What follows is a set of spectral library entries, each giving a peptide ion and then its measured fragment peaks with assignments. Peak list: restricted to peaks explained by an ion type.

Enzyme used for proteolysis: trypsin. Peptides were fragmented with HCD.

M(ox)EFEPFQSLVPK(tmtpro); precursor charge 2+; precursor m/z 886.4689
120.081 16 imm(F)
217.134 6 int(PF-CO)
245.129 8 int(PF)
249.090 5 a2
259.075 5 b2-H2O
277.086 17 b2
277.118 5 int(EF)
305.215 9 cleaved tag
360.155 4 b3-CH4SO
373.187 13 int(PFQ)
424.154 16 b3
451.320 20 y1
460.219 6 int(PFQS)
548.373 100 y2
553.199 3 b4
573.305 3 int(PFQSL)
647.442 11 y3
847.559 5 y5
Assignment confidence: confident, 99%